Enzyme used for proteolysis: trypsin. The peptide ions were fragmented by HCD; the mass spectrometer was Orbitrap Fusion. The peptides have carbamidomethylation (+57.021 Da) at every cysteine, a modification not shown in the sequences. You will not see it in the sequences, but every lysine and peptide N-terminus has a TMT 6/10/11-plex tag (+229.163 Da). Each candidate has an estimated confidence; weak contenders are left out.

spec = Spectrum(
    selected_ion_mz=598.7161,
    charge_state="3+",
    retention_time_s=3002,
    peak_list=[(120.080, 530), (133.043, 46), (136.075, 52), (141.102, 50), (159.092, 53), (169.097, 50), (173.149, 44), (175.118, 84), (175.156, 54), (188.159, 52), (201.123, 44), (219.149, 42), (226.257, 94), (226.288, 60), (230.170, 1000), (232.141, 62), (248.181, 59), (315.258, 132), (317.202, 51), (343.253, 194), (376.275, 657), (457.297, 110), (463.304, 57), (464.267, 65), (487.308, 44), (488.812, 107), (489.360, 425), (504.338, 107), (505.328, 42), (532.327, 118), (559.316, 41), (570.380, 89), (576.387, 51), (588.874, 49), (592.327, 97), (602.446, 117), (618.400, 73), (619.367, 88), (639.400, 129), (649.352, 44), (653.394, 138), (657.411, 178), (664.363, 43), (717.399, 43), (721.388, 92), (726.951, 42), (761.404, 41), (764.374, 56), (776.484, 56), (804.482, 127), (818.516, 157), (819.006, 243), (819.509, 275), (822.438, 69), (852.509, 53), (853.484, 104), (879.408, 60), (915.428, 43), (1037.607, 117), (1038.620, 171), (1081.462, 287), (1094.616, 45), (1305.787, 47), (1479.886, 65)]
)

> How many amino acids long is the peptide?
9 residues long.

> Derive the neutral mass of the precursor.
Subtract 1.00728 from the m/z and multiply the result by 3: 1793.126 Da.

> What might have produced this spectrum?
  IKFESLEIK - very high

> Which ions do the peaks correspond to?
- 230.170: whole tag
- 376.275: y(1)+
- 120.080: immonium F
- 489.360: y(2)+
- 343.253: b(1)+
- 818.516: y(5)+
- 653.394: b(7)++
- 315.258: a(1)+
- 532.327: b(5)++
- 488.812: b(4)++
- 618.400: y(3)+
- 588.874: b(6)++
- 1305.787: b(7)+
- 1094.616: y(7)+